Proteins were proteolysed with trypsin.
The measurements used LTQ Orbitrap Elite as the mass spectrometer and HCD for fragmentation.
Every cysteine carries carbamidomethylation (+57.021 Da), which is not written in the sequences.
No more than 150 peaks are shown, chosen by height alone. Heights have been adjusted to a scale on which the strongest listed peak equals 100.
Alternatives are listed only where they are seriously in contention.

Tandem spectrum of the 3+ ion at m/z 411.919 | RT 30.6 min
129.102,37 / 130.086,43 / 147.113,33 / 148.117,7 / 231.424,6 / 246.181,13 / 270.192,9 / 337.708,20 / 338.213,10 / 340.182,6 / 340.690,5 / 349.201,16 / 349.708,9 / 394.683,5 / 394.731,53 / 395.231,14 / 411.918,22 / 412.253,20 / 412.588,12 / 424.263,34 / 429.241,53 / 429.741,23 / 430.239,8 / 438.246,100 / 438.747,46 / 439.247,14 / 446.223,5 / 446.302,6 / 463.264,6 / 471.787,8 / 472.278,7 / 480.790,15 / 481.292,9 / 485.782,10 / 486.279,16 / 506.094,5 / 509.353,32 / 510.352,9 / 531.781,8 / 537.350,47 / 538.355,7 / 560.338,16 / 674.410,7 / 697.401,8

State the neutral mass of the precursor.
Taking the proton mass 1.00728 off the m/z and then multiplying by 3 gives 1232.735 Da.

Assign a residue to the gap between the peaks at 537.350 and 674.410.
The interval measures 137.060 and matches histidine (H), residue mass 137.059.

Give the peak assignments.
129.102 (y1-H2O) | 130.086 (y1-NH3) | 147.113 (y1) | 148.117 (y1 M+1) | 246.181 (y2) | 270.192 (b2) | 337.708 (b6(2+)) | 338.213 (b6(2+) M+1) | 340.690 (y6-NH3(2+)) | 349.201 (y6(2+)) | 394.731 (b7(2+)) | 395.231 (b7(2+) M+1) | 411.918 (p(3+)) | 412.253 (p(3+) M+1) | 412.588 (p(3+) M+2) | 424.263 (b4) | 429.241 (b8-H2O(2+)) | 429.741 (b8-H2O(2+) M+1) | 430.239 (b8-H2O(2+) M+2) | 438.246 (b8(2+)) | 438.747 (b8(2+) M+1) | 439.247 (b8(2+) M+2) | 446.302 (y4) | 485.782 (b9-H2O(2+)) | 486.279 (b9-NH3(2+)) | 509.353 (a5) | 510.352 (a5 M+1) | 537.350 (b5) | 538.355 (b5 M+1) | 560.338 (y5) | 674.410 (b6) | 697.401 (y6)

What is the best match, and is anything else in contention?
RLPGLHNSLVK 0.99

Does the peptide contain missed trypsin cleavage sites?
1; cleavage was missed after R1.

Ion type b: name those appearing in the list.
b2, b4, b5, b6, b7 and b8.